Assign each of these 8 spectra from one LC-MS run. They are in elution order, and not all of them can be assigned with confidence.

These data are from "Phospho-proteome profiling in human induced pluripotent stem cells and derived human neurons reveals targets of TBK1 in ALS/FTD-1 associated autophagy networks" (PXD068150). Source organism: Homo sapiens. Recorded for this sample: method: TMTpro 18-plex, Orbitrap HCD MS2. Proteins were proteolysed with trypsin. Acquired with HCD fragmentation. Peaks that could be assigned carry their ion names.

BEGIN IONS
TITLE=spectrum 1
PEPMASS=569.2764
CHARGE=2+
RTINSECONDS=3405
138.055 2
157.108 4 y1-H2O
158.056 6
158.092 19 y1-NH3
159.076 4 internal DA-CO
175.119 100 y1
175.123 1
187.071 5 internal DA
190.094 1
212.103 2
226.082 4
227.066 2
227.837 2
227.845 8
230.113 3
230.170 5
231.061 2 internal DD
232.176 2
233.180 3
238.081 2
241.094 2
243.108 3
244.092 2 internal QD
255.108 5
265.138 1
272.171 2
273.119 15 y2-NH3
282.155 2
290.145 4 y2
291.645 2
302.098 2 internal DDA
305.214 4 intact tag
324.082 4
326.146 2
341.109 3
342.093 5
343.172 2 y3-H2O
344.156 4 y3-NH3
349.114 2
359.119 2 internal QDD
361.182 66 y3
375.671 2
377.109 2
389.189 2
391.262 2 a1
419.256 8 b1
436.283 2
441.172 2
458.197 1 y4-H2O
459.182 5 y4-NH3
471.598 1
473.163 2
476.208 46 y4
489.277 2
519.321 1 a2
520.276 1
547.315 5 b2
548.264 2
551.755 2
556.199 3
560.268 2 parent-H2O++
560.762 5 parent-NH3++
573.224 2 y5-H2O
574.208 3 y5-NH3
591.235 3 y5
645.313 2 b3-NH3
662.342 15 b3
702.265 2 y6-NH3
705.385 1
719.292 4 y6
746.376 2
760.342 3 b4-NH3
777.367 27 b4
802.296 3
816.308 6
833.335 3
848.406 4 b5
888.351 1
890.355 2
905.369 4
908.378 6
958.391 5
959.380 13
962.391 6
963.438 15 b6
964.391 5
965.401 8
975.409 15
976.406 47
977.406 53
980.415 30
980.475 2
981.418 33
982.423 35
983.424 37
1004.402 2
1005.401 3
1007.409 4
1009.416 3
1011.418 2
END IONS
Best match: [TMTpro]-NQDDADR
Assignment confidence: secure, 99%

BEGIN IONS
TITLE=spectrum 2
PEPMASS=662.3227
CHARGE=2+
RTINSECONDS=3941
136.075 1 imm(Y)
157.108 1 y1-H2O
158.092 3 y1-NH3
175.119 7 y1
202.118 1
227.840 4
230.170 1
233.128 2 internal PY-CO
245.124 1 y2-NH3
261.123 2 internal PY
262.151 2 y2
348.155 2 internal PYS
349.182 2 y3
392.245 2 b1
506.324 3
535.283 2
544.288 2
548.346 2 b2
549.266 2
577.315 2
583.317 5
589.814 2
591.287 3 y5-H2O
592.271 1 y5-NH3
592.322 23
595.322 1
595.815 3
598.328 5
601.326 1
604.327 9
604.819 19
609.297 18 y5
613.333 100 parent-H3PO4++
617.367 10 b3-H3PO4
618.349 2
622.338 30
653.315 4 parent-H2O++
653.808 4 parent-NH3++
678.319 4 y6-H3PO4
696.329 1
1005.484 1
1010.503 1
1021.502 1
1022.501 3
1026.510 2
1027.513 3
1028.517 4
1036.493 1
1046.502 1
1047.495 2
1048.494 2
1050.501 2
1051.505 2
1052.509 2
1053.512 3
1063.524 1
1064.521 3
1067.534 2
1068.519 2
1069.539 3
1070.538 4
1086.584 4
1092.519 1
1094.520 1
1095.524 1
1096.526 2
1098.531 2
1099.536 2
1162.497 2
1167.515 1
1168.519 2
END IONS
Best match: [TMTpro]-SRS[Phospho]PYSSR
Assignment confidence: secure, 99%

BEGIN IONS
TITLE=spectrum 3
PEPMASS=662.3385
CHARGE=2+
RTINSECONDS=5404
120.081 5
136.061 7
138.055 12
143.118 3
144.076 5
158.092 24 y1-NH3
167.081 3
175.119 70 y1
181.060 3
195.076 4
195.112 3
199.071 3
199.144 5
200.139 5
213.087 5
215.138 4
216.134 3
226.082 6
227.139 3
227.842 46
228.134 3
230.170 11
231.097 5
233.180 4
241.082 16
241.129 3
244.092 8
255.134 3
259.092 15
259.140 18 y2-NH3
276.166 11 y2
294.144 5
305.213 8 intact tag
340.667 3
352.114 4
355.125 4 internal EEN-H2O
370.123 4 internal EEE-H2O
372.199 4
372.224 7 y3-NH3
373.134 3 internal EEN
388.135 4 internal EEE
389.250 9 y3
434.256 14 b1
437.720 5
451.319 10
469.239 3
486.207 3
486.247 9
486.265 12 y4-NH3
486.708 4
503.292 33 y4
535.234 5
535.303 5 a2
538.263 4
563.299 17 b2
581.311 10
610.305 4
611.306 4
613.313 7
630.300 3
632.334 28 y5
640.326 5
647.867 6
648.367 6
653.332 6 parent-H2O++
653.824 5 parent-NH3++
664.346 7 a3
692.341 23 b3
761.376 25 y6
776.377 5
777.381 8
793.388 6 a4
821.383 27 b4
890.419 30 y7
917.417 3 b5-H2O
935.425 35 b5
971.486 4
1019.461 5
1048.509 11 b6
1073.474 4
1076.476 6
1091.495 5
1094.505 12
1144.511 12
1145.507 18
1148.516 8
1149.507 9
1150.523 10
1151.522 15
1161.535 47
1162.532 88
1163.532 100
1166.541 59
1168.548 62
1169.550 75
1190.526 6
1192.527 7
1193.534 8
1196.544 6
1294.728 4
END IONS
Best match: [TMTpro]-EEEENLTR
Assignment confidence: secure, 99%

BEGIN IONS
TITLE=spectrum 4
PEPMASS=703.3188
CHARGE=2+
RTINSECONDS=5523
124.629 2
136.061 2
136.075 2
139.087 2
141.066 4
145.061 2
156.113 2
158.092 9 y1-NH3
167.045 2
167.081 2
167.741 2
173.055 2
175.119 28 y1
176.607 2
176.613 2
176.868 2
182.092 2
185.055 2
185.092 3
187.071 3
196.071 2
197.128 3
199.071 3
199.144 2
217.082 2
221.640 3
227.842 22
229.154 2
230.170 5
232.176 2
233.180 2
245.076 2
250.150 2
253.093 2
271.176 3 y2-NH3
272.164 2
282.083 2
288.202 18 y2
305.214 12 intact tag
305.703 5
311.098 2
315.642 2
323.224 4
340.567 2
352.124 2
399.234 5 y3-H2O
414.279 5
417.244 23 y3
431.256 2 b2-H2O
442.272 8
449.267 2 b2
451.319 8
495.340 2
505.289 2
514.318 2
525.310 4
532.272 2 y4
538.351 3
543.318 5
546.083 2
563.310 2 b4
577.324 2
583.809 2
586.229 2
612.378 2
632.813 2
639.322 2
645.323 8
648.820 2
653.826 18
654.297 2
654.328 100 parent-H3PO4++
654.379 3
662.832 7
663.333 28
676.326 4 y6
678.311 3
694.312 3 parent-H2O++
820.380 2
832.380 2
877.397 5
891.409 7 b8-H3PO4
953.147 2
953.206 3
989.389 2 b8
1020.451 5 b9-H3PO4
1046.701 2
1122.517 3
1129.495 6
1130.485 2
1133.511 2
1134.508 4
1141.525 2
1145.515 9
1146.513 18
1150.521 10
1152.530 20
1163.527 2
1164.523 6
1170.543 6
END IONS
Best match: [TMTpro]-GSGGS[Phospho]SGDELR
Assignment confidence: uncertain, 50%
Also possible: [TMTpro]-GS[Phospho]GGSSGDELR (uncertain, 45%)

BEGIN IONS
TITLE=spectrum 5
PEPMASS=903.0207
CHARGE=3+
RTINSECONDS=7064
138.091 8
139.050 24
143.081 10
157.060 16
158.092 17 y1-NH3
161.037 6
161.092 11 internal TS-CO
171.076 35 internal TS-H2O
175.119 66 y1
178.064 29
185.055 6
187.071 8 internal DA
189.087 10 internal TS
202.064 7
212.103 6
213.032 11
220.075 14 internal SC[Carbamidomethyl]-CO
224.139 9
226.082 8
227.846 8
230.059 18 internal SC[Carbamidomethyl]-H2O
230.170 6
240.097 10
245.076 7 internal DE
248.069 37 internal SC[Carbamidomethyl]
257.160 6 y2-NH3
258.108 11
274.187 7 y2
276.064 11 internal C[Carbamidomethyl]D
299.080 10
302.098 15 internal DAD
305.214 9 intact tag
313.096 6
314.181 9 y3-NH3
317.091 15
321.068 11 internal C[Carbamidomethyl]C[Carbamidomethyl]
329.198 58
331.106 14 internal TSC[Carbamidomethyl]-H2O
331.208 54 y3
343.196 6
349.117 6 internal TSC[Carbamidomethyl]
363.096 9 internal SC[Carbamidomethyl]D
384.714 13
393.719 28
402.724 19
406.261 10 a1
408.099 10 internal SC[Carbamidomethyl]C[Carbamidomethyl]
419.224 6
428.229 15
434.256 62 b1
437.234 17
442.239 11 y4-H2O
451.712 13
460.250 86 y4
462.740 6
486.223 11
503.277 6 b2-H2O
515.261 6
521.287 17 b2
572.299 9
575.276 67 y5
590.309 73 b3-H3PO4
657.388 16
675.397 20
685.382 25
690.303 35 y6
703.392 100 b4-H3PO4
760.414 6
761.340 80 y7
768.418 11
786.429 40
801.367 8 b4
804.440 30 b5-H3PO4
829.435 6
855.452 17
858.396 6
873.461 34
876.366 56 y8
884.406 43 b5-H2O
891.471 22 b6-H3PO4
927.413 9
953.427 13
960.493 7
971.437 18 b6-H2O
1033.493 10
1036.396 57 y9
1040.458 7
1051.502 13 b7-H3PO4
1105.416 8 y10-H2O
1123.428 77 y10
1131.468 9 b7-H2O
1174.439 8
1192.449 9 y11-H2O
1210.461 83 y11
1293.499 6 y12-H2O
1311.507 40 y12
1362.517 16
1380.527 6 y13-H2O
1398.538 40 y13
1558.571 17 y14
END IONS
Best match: [TMTpro]-ESS[Phospho]ITSC[Carbamidomethyl]C[Carbamidomethyl]STSSC[Carbamidomethyl]DADDEGVR
Assignment confidence: probable, 95%

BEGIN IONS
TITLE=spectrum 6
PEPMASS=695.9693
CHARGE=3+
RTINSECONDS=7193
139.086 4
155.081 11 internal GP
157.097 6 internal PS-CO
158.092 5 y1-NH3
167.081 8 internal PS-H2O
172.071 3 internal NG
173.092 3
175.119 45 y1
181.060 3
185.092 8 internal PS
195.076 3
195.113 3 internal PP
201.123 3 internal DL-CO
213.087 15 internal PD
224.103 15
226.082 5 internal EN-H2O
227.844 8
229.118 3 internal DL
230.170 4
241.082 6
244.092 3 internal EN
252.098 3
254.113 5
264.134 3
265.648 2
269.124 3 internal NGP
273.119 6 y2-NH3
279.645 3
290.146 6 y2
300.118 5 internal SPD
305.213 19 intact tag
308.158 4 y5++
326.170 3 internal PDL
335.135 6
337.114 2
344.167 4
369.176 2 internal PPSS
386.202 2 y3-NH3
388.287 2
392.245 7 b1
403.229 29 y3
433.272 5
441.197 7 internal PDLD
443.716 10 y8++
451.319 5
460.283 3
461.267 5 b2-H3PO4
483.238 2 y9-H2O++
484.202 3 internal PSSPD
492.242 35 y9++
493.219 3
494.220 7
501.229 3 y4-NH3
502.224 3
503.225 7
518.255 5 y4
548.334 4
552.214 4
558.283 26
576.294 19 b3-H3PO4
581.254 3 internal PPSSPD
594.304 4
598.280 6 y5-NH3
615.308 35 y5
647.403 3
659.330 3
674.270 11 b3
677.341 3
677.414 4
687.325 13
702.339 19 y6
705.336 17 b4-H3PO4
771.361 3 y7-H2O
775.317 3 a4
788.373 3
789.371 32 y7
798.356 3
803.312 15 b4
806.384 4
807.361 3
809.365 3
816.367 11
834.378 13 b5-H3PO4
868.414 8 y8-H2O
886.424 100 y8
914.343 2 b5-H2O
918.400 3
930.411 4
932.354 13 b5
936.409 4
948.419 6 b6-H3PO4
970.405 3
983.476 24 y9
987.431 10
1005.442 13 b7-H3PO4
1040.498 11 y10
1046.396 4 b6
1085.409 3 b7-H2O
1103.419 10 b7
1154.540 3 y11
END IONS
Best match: [TMTpro]-SS[Phospho]DEENGPPSSPDLDR
Assignment confidence: secure, 98%

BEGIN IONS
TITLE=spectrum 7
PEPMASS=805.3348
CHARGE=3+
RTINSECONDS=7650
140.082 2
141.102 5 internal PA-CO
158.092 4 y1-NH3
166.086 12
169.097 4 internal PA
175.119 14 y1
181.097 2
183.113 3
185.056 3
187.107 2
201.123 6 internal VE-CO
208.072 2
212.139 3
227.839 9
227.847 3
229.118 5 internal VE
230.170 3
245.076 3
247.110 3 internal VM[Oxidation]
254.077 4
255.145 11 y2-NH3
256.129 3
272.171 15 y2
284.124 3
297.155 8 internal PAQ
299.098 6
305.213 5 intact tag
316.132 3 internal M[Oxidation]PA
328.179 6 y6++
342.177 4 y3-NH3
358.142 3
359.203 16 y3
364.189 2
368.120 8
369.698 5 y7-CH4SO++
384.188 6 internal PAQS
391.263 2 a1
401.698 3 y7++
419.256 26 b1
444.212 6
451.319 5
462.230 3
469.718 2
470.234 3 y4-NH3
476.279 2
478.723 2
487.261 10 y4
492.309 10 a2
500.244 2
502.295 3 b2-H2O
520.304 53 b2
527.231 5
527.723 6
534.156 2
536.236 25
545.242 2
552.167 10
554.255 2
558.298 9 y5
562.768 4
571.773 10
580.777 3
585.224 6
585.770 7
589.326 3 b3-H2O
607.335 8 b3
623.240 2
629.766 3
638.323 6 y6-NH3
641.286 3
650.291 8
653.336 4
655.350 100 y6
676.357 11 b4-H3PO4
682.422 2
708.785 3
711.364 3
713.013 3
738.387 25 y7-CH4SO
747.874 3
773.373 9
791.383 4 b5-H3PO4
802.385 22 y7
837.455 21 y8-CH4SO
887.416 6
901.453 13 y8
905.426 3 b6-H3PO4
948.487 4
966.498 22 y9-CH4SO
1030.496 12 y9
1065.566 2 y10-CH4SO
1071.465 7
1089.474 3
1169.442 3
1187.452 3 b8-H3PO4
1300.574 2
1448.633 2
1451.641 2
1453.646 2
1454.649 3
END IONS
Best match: [TMTpro]-NTSS[Phospho]DNS[Phospho]DVEVM[Oxidation]PAQSPR
Assignment confidence: probable, 95%

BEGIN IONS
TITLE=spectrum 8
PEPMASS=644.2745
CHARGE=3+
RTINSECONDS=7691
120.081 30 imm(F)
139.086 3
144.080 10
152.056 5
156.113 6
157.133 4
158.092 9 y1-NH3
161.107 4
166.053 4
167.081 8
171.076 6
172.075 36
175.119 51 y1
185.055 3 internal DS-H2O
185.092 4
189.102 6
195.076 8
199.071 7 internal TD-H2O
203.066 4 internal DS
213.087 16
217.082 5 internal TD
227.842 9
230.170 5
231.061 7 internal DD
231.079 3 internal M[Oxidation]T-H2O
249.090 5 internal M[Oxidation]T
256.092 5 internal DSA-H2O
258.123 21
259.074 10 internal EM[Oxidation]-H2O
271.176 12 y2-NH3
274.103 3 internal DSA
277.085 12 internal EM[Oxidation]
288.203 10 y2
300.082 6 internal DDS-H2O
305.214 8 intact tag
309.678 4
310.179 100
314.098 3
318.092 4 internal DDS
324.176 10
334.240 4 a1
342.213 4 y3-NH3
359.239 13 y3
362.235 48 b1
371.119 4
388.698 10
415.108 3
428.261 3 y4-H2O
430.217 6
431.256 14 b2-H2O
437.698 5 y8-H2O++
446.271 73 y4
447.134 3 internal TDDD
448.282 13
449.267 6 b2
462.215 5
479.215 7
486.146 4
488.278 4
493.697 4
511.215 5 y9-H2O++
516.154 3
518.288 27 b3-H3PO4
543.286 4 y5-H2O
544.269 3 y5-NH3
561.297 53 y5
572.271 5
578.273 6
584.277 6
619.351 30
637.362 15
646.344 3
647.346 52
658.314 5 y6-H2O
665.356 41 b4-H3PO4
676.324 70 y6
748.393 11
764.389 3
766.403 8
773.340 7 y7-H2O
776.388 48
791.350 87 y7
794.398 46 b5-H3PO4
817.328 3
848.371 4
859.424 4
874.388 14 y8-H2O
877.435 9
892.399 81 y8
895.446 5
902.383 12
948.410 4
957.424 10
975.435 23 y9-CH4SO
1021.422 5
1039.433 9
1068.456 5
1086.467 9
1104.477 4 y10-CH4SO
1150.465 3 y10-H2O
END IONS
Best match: [TMTpro]-GSS[Phospho]FEM[Oxidation]TDDDSAIR
Assignment confidence: probable, 95%